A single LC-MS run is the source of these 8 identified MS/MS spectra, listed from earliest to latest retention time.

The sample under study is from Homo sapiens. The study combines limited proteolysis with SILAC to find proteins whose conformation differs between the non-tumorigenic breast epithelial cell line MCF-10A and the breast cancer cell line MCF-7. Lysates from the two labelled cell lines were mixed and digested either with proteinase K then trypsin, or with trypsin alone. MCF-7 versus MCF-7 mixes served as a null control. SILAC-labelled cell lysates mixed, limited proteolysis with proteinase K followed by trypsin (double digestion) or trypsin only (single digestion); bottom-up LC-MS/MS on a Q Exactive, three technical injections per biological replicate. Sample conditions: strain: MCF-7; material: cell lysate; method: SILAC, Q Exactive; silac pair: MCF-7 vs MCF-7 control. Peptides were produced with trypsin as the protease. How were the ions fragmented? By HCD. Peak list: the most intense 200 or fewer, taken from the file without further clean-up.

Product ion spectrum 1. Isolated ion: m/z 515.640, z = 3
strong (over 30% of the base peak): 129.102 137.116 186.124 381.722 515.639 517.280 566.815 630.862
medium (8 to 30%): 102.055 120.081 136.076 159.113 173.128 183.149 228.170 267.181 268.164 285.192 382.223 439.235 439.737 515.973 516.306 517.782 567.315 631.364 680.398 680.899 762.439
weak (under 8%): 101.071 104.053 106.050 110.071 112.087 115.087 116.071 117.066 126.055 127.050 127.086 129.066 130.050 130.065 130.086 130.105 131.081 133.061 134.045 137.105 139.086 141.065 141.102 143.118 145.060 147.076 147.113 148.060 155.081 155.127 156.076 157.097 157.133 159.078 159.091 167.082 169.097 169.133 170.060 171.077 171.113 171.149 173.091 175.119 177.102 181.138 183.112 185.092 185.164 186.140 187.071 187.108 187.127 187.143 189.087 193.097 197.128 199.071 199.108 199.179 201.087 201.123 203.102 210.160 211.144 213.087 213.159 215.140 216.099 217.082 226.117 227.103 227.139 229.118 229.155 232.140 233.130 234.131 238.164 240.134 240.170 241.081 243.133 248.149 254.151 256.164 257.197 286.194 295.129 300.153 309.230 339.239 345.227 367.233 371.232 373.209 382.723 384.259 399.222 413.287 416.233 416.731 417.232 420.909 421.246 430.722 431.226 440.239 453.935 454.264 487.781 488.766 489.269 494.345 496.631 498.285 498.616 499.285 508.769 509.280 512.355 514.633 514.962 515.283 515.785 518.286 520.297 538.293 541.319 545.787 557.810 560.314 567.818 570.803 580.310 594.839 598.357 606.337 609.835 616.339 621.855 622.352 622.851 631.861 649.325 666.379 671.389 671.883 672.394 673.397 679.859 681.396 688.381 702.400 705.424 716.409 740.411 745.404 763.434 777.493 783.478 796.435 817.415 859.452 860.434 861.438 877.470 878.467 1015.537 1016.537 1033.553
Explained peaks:
m/z 112.087: immonium R-17
m/z 120.081: immonium F
m/z 129.102: int(VG-28)
m/z 143.118: int(IG-28)
m/z 157.097: int(VG)
m/z 169.097: b2-17
m/z 171.113: int(IG)
m/z 175.119: y1
m/z 186.124: b2
m/z 228.170: int(KV)
m/z 232.140: y2
m/z 256.164: int(VGV)
m/z 257.197: a3
m/z 267.181: b3-18
m/z 268.164: b3-17
m/z 285.192: b3
m/z 286.194: b3 M+1
m/z 345.227: y3
m/z 373.209: y7-17^2
m/z 381.722: y7^2
m/z 382.223: y7^2 M+1
m/z 382.723: y7^2 M+2
m/z 384.259: int(VKVG)
m/z 413.287: b4
m/z 420.909: y12^3
m/z 421.246: y12^3 M+1
m/z 430.722: y8-17^2
m/z 431.226: y8-17^2 M+1
m/z 439.235: y8^2
m/z 439.737: y8^2 M+1
m/z 440.239: y8^2 M+2
m/z 453.935: y13^3
m/z 488.766: y9^2
m/z 489.269: y9^2 M+1
m/z 494.345: b5-18
m/z 496.631: y14^3
m/z 508.769: y10-17^2
m/z 512.355: b5
m/z 515.639: prec^3
m/z 515.973: prec^3 M+1
m/z 516.306: prec^3 M+2
m/z 517.280: y10^2
m/z 517.782: y10^2 M+1
m/z 518.286: y10^2 M+2
m/z 541.319: y5-17
m/z 566.815: y11^2
m/z 567.315: y11^2 M+1
m/z 567.818: y11^2 M+2
m/z 622.352: y12-17^2
m/z 622.851: y12-17^2 M+1
m/z 630.862: y12^2
m/z 631.364: y12^2 M+1
m/z 631.861: y12^2 M+2
m/z 671.883: y13-17^2
m/z 680.398: y13^2
m/z 680.899: y13^2 M+1
m/z 681.396: y13^2 M+2
m/z 745.404: y7-17
m/z 762.439: y7
m/z 783.478: b8
m/z 860.434: y8-17
m/z 861.438: y8-17 M+1
m/z 877.470: y8
m/z 878.467: y8 M+1
m/z 1033.553: y10
First choice: GKVKVGVN[Deamidated]GFGRIGR (firm, 99%)
Modified residues: deamidation on N8 | Intensity explained: 69% | Protein: Glyceraldehyde-3-phosphate dehydrogenase (GAPDH, P04406) | Protein positions: 2-16 | Order not fixed by the main ion series: G9-R12

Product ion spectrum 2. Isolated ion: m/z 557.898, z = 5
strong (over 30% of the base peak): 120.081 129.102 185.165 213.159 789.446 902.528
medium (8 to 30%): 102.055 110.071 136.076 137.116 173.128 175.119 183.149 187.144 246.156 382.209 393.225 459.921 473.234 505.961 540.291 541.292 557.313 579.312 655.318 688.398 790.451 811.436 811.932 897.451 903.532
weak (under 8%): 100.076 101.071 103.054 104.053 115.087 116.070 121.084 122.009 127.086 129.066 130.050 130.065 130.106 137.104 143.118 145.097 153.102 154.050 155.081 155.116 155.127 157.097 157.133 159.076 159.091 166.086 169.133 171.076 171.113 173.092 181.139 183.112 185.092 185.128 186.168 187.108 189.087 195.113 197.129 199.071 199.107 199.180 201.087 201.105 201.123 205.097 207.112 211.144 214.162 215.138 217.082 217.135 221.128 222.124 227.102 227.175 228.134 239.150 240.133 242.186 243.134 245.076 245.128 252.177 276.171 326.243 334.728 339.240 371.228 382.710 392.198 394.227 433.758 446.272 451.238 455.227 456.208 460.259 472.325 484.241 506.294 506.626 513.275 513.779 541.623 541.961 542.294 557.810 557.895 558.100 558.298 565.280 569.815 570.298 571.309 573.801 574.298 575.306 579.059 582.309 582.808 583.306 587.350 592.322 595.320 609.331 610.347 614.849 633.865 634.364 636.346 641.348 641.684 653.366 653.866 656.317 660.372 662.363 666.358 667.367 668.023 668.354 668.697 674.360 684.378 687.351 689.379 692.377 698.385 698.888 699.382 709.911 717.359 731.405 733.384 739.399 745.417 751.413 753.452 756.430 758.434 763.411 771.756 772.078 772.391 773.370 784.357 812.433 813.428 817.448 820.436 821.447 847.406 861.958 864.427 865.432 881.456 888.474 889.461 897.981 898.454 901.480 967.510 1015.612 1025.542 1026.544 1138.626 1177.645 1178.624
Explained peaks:
m/z 101.071: immonium Q
m/z 102.055: immonium E
m/z 120.081: b2-18^2
m/z 175.119: y1
m/z 239.150: b2-18
m/z 240.133: b2-17
m/z 246.156: y2
m/z 371.228: int(EKL)
m/z 392.198: int(PFF)
m/z 393.225: y3
m/z 394.227: y3 M+1
m/z 455.227: b4-18
m/z 456.208: b4-17
m/z 473.234: b4
m/z 484.241: int(PEEK)
m/z 513.275: y8^2
m/z 513.779: y8^2 M+1
m/z 540.291: y4
m/z 542.294: a5
m/z 557.895: prec^5
m/z 558.100: prec^5 M+1
m/z 569.815: y9^2
m/z 570.298: b5
m/z 573.801: b10-18^2
m/z 574.298: b10-17^2
m/z 582.808: b10^2
m/z 583.306: b10^2 M+1
m/z 633.865: y10^2
m/z 641.348: y16^3
m/z 641.684: y16^3 M+1
m/z 655.318: y5
m/z 656.317: y5 M+1
m/z 687.351: b12-17^2
m/z 689.379: y11-18^2
m/z 692.377: int(PFFKAT)
m/z 698.385: y11^2
m/z 698.888: y11^2 M+1
m/z 717.359: b6
m/z 739.399: y18^3
m/z 771.756: y19^3
m/z 784.357: y6
m/z 811.436: y13^2
m/z 811.932: y13^2 M+1
m/z 812.433: y13^2 M+2
m/z 847.406: b7-17
m/z 861.958: y14^2
m/z 864.427: b7
m/z 865.432: b7 M+1
m/z 888.474: y15-18^2
m/z 897.451: y7
m/z 898.454: y7 M+1
m/z 1025.542: y8
m/z 1026.544: y8 M+1
m/z 1138.626: y9
First choice: KQSEPFFKATPEEKLKLEDFFAR (firm, 99%)
Modified residues: none | Intensity explained: 32% | Protein: Glucose-6-phosphate 1-dehydrogenase (G6PD, P11413) | Protein positions: 82-104 | Order not fixed by the main ion series: K1-E4, K8-A9, P11-E12

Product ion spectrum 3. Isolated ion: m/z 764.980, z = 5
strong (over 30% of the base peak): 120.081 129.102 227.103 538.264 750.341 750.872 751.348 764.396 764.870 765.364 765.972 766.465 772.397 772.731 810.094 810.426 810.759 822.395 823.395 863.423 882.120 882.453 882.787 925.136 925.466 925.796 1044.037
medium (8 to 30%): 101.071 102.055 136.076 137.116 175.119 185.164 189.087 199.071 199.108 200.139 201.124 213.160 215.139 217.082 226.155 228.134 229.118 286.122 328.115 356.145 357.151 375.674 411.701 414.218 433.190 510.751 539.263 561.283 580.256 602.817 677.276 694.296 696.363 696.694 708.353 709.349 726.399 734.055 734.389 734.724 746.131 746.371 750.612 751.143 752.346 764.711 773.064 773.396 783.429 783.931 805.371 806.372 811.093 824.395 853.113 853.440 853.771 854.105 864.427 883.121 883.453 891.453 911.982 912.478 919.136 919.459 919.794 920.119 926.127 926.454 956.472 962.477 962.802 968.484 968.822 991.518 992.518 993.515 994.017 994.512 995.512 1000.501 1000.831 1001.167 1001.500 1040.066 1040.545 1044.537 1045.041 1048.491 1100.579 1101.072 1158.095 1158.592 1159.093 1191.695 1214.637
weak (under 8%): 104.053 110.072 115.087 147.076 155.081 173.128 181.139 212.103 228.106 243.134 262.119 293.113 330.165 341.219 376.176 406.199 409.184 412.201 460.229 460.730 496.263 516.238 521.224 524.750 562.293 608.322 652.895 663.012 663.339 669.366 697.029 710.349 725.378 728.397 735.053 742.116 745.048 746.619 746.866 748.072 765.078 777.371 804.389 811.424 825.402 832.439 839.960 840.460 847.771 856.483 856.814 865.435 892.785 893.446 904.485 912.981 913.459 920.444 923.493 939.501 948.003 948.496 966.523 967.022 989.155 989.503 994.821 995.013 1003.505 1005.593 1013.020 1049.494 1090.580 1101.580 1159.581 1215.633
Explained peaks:
m/z 102.055: immonium E
m/z 104.053: immonium M
m/z 120.081: immonium F
m/z 136.076: immonium Y
m/z 155.081: int(PG)
m/z 175.119: y1
m/z 189.087: int(ES-28)
m/z 199.071: int(ES-18)
m/z 199.108: int(PE-28)
m/z 201.124: int(LD-28)
m/z 212.103: int(NP)
m/z 215.139: int(LT)
m/z 217.082: int(ES)
m/z 226.155: b2
m/z 227.103: int(PE)
m/z 228.106: int(PE) M+1
m/z 229.118: int(LD)
m/z 243.134: int(EL)
m/z 262.119: int(FN)
m/z 286.122: int(PGM)
m/z 293.113: int(YE)
m/z 330.165: int(SEL)
m/z 356.145: int(PEE)
m/z 357.151: int(PEE) M+1
m/z 375.674: y6^2
m/z 376.176: y6^2 M+1
m/z 409.184: int(FFN)
m/z 411.701: b7^2
m/z 412.201: b7^2 M+1
m/z 414.218: b4
m/z 433.190: int(PGMF)
m/z 460.229: b8^2
m/z 460.730: b8^2 M+1
m/z 496.263: y8^2
m/z 516.238: b9-17^2
m/z 524.750: b9^2
m/z 538.264: y4
m/z 539.263: y4 M+1
m/z 561.283: b5
m/z 580.256: int(PGMFF)
m/z 602.817: y10^2
m/z 608.322: y15^3
m/z 696.363: y17^3
m/z 696.694: y17^3 M+1
m/z 697.029: y17^3 M+2
m/z 708.353: b6
m/z 734.055: y18^3
m/z 734.389: y18^3 M+1
m/z 734.724: y18^3 M+2
m/z 735.053: y18^3 M+3
m/z 750.341: y6
m/z 772.397: y19^3
m/z 772.731: y19^3 M+1
m/z 773.064: y19^3 M+2
m/z 773.396: y19^3 M+3
m/z 804.389: b7-18
m/z 805.371: b7-17
m/z 806.372: b7-17 M+1
m/z 810.094: y20^3
m/z 810.426: y20^3 M+1
m/z 810.759: y20^3 M+2
m/z 811.093: y20^3 M+3
m/z 822.395: b7
m/z 823.395: b7 M+1
m/z 824.395: b7 M+2
m/z 825.402: b7 M+3
m/z 853.113: y21^3
m/z 853.440: y21^3 M+1
m/z 853.771: y21^3 M+2
m/z 854.105: y21^3 M+3
m/z 863.423: y7
m/z 864.427: y7 M+1
m/z 865.435: y7 M+2
m/z 882.120: y22^3
m/z 882.453: y22^3 M+1
m/z 882.787: y22^3 M+2
m/z 883.121: y22^3 M+3
m/z 891.453: a8
m/z 911.982: y15^2
m/z 912.478: y15^2 M+1
m/z 912.981: y15^2 M+2
m/z 919.459: b8
m/z 925.136: y23^3
m/z 925.466: y23^3 M+1
m/z 925.796: y23^3 M+2
m/z 926.127: y23^3 M+3
m/z 991.518: y8
m/z 992.518: y8 M+1
m/z 993.515: y16^2
m/z 994.017: y16^2 M+1
m/z 994.512: y16^2 M+2
m/z 995.013: y16^2 M+3
m/z 1000.501: y25^3
m/z 1000.831: y25^3 M+1
m/z 1001.167: y25^3 M+2
m/z 1001.500: y25^3 M+3
m/z 1044.037: y17^2
m/z 1044.537: y17^2 M+1
m/z 1045.041: y17^2 M+2
m/z 1048.491: b9
m/z 1049.494: b9 M+1
m/z 1090.580: y9
m/z 1100.579: y18^2
m/z 1101.072: y18^2 M+1
m/z 1101.580: y18^2 M+2
m/z 1158.095: y19^2
m/z 1158.592: y19^2 M+1
m/z 1159.093: y19^2 M+2
m/z 1214.637: y20^2
First choice: KPGMFFNPEESELDLTYGNRYKNVKLPDAYER (firm, 99%)
Modified residues: none | Intensity explained: 64% | Protein: Glucose-6-phosphate 1-dehydrogenase (G6PD, P11413) | Protein positions: 408-439 | Order not fixed by the main ion series: K1-P2, G3-M4, G18-K22, P27-D28, A29-E31

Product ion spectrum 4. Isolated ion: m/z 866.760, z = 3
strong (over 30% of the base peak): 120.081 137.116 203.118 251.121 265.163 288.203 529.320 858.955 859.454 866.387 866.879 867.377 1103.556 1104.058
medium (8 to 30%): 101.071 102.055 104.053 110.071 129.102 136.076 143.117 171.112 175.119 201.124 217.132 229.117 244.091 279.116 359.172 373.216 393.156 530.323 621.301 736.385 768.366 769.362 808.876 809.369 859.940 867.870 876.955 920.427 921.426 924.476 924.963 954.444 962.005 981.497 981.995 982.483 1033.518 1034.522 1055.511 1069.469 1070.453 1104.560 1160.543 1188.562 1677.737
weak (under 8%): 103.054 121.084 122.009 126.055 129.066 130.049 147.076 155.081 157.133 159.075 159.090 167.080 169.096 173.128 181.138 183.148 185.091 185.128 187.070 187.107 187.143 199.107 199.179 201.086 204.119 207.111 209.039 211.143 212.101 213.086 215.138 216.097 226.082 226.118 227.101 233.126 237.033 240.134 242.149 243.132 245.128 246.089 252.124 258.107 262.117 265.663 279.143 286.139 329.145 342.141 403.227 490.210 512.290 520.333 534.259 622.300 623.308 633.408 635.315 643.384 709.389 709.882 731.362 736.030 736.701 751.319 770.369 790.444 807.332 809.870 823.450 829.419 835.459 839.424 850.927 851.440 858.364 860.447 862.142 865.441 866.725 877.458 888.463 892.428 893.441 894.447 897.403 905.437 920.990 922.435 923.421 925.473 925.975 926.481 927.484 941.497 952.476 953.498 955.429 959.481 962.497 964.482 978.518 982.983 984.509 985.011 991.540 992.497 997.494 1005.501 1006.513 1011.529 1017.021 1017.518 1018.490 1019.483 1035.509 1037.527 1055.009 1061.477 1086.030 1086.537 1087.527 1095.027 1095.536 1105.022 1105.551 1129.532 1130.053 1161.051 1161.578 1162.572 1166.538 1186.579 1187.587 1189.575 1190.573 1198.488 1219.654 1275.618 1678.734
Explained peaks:
m/z 101.071: immonium Q
m/z 102.055: immonium E
m/z 104.053: immonium M
m/z 120.081: immonium F
m/z 121.084: immonium F M+1
m/z 136.076: immonium Y
m/z 175.119: y1
m/z 251.121: a2
m/z 252.124: a2 M+1
m/z 265.163: y4^2
m/z 265.663: y4^2 M+1
m/z 279.116: b2
m/z 359.172: int(NPF)
m/z 393.156: b3
m/z 490.210: b4
m/z 512.290: y4-17
m/z 529.320: y4
m/z 530.323: y4 M+1
m/z 751.319: b6
m/z 858.955: y14^2
m/z 859.454: y14^2 M+1
m/z 924.476: y15^2
m/z 981.497: y16^2
m/z 981.995: y16^2 M+1
m/z 1103.556: y18^2
m/z 1104.058: y18^2 M+1
m/z 1104.560: y18^2 M+2
First choice: FMNPFNMPNLYQKLESDPRTR (good, 90%)
Modified residues: none | Intensity explained: 33% | Protein: Stress-induced-phosphoprotein 1 (STIP1, P31948) | Protein positions: 124-144 | Order not fixed by the main ion series: F1-M2, P8-D17, P18-T20

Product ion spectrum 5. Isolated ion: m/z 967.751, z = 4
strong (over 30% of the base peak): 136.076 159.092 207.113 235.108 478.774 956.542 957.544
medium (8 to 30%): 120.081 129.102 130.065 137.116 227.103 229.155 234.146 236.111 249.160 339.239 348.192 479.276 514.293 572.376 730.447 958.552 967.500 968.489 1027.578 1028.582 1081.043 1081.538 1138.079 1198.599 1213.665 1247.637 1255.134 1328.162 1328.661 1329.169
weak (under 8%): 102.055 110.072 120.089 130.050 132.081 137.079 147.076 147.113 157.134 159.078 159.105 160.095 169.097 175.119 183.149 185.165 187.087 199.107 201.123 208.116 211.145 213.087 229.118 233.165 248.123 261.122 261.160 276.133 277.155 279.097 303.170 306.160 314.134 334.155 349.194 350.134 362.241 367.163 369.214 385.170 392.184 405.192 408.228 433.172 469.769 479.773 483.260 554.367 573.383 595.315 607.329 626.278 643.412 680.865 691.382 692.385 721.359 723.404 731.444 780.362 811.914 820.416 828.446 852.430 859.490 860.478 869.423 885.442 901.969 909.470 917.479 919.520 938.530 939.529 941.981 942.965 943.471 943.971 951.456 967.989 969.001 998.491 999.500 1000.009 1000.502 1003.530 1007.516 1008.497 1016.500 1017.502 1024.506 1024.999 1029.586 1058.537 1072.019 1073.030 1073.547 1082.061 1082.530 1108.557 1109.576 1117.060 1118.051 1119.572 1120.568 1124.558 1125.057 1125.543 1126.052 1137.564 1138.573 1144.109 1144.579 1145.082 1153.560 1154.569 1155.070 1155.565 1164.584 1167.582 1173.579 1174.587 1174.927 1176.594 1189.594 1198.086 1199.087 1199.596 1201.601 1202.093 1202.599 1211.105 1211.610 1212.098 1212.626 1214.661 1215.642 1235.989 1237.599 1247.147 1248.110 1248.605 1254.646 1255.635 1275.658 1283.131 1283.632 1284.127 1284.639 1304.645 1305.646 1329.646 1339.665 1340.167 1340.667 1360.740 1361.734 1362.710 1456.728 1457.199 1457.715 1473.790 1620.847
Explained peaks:
m/z 102.055: immonium E
m/z 120.081: immonium F
m/z 129.102: y1-18
m/z 136.076: immonium Y
m/z 137.079: immonium Y M+1
m/z 147.113: y1
m/z 159.092: immonium W
m/z 160.095: immonium W M+1
m/z 169.097: int(AP)
m/z 183.149: int(PL-28)
m/z 199.107: int(PE-28)
m/z 201.123: int(DL-28)
m/z 207.113: a2
m/z 208.116: a2 M+1
m/z 211.145: int(PL)
m/z 227.103: int(PE)
m/z 229.118: int(DL)
m/z 233.165: int(FI-28)
m/z 234.146: y2
m/z 235.108: b2
m/z 236.111: b2 M+1
m/z 249.160: int(LY-28)
m/z 261.160: int(FI)
m/z 277.155: int(LY)
m/z 279.097: int(YD)
m/z 306.160: int(FW-28)
m/z 314.134: int(PES)
m/z 334.155: int(FW)
m/z 339.239: int(PLK)
m/z 348.192: b3
m/z 349.194: b3 M+1
m/z 350.134: int(YDA)
m/z 362.241: y3
m/z 369.214: int(SAPL)
m/z 385.170: int(APES)
m/z 392.184: int(LYD)
m/z 405.192: int(FWA)
m/z 408.228: int(FIF)
m/z 469.769: y9-18^2
m/z 478.774: y9^2
m/z 479.276: y9^2 M+1
m/z 479.773: y9^2 M+2
m/z 514.293: y10^2
m/z 554.367: y5-18
m/z 572.376: y5
m/z 573.383: y5 M+1
m/z 607.329: y11^2
m/z 626.278: b5
m/z 643.412: y6
m/z 680.865: y12^2
m/z 730.447: y7
m/z 731.444: y7 M+1
m/z 780.362: b7-18
m/z 859.490: y8
m/z 860.478: y15^2
m/z 938.530: y9-18
m/z 939.529: y9-18 M+1
m/z 956.542: y9
m/z 957.544: y9 M+1
m/z 958.552: y9 M+2
m/z 1027.578: y10
m/z 1028.582: y10 M+1
m/z 1029.586: y10 M+2
m/z 1124.558: b19^2
m/z 1198.086: b20^2
m/z 1213.665: y11
m/z 1214.661: y11 M+1
m/z 1328.162: b22^2
m/z 1328.661: b22^2 M+1
m/z 1329.169: b22^2 M+2
m/z 1360.740: y12
m/z 1361.734: y12 M+1
m/z 1456.728: b24^2
First choice: YALYDATYETKESKKEDLVFIFWAPESAPLKSK (good, 90%)
Modified residues: none | Intensity explained: 64% | Order not fixed by the main ion series: Y1-A2, Y4-D5, A6-L18, P29-L30

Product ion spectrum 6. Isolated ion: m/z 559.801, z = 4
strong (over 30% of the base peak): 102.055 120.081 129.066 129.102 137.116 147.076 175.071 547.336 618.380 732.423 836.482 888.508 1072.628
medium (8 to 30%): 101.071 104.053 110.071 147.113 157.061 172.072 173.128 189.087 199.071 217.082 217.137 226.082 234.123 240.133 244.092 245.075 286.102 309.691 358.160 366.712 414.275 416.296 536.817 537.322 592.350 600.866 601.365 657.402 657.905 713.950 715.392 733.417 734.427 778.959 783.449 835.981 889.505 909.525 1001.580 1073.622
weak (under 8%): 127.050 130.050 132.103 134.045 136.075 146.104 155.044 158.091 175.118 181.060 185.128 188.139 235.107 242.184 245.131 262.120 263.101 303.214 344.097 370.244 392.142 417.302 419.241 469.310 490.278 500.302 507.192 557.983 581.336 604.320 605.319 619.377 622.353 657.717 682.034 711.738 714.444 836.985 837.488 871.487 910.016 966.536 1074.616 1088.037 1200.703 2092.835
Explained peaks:
m/z 102.055: immonium E
m/z 104.053: immonium M
m/z 120.081: immonium F
m/z 129.102: y1-18
m/z 147.076: a2
m/z 147.113: y1
m/z 157.061: b2-18
m/z 175.071: b2
m/z 185.128: int(AL)
m/z 189.087: int(SE-28)
m/z 199.071: int(SE-18)
m/z 217.082: int(SE)
m/z 217.137: int(ML-28)
m/z 226.082: int(EN-18)
m/z 234.123: int(NF-28)
m/z 235.107: int(FD-28)
m/z 242.184: int(LK)
m/z 244.092: int(EN)
m/z 245.075: int(DE)
m/z 245.131: int(ML)
m/z 262.120: int(NF)
m/z 263.101: int(FD)
m/z 286.102: b3-18
m/z 303.214: y2
m/z 309.691: y5^2
m/z 358.160: int(DEL)
m/z 366.712: y6^2
m/z 370.244: int(KALG)
m/z 392.142: int(FDE)
m/z 416.296: y3
m/z 417.302: y3 M+1
m/z 536.817: y10^2
m/z 537.322: y10^2 M+1
m/z 547.336: y4
m/z 592.350: y11-17^2
m/z 600.866: y11^2
m/z 601.365: y11^2 M+1
m/z 618.380: y5
m/z 619.377: y5 M+1
m/z 657.402: y12^2
m/z 657.905: y12^2 M+1
m/z 713.950: y13^2
m/z 715.392: y6-17
m/z 732.423: y6
m/z 835.981: y15^2
m/z 836.482: y15^2 M+1
m/z 836.985: y15^2 M+2
m/z 837.488: y15^2 M+3
m/z 871.487: y8-17
m/z 888.508: y8
m/z 889.505: y8 M+1
m/z 909.525: y16^2
m/z 966.536: y17^2
m/z 1001.580: y9
m/z 1072.628: y10
m/z 1073.622: y10 M+1
First choice: SSENFDELLKALGVNAMLRK isolated at M+1 (good, 90%)
Modified residues: none | Intensity explained: 77% | Protein: Cellular retinoic acid-binding protein 1 (CRABP1, P29762) | Protein positions: 12-31 | Order not fixed by the main ion series: D6-E7, G13-V14

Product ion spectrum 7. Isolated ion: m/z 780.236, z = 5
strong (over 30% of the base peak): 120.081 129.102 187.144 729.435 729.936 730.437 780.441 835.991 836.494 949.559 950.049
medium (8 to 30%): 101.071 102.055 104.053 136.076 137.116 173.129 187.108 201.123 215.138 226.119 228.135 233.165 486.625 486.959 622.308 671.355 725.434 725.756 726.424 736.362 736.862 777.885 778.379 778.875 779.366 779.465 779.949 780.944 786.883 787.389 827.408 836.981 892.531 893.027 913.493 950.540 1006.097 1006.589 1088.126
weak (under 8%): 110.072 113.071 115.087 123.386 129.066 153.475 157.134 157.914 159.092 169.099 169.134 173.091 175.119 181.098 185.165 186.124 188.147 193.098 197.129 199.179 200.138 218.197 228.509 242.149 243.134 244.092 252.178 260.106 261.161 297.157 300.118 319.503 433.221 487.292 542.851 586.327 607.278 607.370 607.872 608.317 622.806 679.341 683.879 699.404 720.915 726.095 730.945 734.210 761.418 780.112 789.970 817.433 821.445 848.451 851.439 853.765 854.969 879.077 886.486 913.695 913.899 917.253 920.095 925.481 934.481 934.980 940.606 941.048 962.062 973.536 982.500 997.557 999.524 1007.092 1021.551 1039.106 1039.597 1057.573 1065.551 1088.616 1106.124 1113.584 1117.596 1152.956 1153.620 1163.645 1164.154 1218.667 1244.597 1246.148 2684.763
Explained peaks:
m/z 101.071: immonium Q
m/z 102.055: immonium E
m/z 120.081: immonium F
m/z 136.076: immonium Y
m/z 173.091: int(TA)
m/z 173.129: int(TV-28)
m/z 175.119: y1
m/z 187.144: a2
m/z 188.147: a2 M+1
m/z 197.129: b2-18
m/z 200.138: int(IN-28)
m/z 201.123: int(TV)
m/z 215.138: b2
m/z 226.119: int(PQ)
m/z 228.135: int(IN)
m/z 242.149: int(QI)
m/z 297.157: int(PQA)
m/z 486.625: y12^3
m/z 486.959: y12^3 M+1
m/z 487.292: y12^3 M+2
m/z 542.851: y9^2
m/z 586.327: int(PFEVI)
m/z 607.370: y10^2
m/z 607.872: y10^2 M+1
m/z 622.308: b6-18
m/z 720.915: y12-17^2
m/z 726.424: y6-18
m/z 729.435: y12^2
m/z 729.936: y12^2 M+1
m/z 730.437: y12^2 M+2
m/z 730.945: y12^2 M+3
m/z 835.991: y14^2
m/z 836.494: y14^2 M+1
m/z 892.531: y15^2
m/z 893.027: y15^2 M+1
m/z 934.481: b17-18^2
m/z 934.980: b17-18^2 M+1
m/z 941.048: y16-17^2
m/z 949.559: y16^2
m/z 1006.097: y17^2
m/z 1113.584: b20^2
m/z 1152.956: y30^3
m/z 1163.645: y20^2
m/z 1164.154: y20^2 M+1
First choice: TLPQAEALDRAYQIDTVINLNVPFEVIKQRLTAR isolated at M+1 (good, 90%)
Modified residues: none | Intensity explained: 49% | Protein: GTP:AMP phosphotransferase AK3, mitochondrial (AK3, Q9UIJ7) | Protein positions: 95-128 | Order not fixed by the main ion series: T1-L2, P3-Q4, A5-I14, D15-V17, N21-V22, P23-F24, V26-A33

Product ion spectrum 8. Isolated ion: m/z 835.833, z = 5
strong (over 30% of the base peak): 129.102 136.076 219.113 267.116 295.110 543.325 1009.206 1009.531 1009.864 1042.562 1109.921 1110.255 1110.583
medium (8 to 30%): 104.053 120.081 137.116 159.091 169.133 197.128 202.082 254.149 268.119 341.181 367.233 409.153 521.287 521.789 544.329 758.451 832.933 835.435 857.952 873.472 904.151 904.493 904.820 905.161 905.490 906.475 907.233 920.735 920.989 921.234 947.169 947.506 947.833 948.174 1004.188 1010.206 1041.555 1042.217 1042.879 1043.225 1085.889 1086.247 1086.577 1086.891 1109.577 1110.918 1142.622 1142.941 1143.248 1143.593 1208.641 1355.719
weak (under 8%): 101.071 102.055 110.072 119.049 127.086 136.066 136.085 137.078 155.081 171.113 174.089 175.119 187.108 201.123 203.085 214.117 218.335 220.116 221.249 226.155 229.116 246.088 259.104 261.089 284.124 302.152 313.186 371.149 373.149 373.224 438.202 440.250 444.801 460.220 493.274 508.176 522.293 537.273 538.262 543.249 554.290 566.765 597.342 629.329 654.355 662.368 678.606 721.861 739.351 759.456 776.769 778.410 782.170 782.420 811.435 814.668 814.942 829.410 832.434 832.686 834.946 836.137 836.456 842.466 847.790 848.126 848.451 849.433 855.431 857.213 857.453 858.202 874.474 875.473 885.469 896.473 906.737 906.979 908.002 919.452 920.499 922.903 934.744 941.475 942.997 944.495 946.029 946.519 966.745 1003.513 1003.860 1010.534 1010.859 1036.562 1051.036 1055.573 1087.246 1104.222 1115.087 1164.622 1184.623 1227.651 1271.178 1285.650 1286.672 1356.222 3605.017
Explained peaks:
m/z 102.055: immonium E
m/z 104.053: immonium M
m/z 127.086: int(GP-28)
m/z 136.076: immonium Y
m/z 137.078: immonium Y M+1
m/z 155.081: int(GP)
m/z 159.091: immonium W
m/z 169.133: int(PV-28)
m/z 171.113: int(VA)
m/z 174.089: int(NS-28)
m/z 175.119: y1
m/z 197.128: int(PV)
m/z 202.082: int(NS)
m/z 203.085: int(AM)
m/z 214.117: int(NV)
m/z 226.155: int(KP)
m/z 246.088: int(MN)
m/z 254.149: int(GPV)
m/z 259.104: int(NSG)
m/z 267.116: a2
m/z 268.119: a2 M+1
m/z 284.124: int(N[Deamidated]PA)
m/z 295.110: b2
m/z 302.152: int(VAM)
m/z 313.186: int(NVV)
m/z 341.181: int(SGPV)
m/z 367.233: int(PVVA)
m/z 373.149: int(WEG)
m/z 409.153: b3
m/z 521.287: y10^2
m/z 521.789: y10^2 M+1
m/z 522.293: y10^2 M+2
m/z 543.325: y5
m/z 544.329: y5 M+1
m/z 597.342: int(PVVAMV)
m/z 629.329: y12^2
m/z 758.451: y7
m/z 759.456: y7 M+1
m/z 832.434: prec-17^5
m/z 847.790: y24^3
m/z 848.126: y24^3 M+1
m/z 873.472: y8
m/z 874.474: y8 M+1
m/z 875.473: y8 M+2
m/z 885.469: y25^3
m/z 919.452: b9
m/z 1041.555: y10
m/z 1042.562: y29^3
m/z 1051.036: y20^2
m/z 1086.247: y30^3
m/z 1086.577: y30^3 M+1
m/z 1115.087: y21^2
m/z 1142.941: y32^3
m/z 1164.622: y22^2
m/z 1271.178: y24^2
First choice: YMNSGPVVAMVWEGLNVVKTGRVMLGETN[Deamidated]PADSKPGTIR (good, 90%)
Modified residues: deamidation on N29 | Intensity explained: 40% | Order not fixed by the main ion series: Y1-M2, S4-V7, V8-A9, V11-G14, N16-V17, T20-E27, T28-N29, P30-A31, S33-K34, P35-I38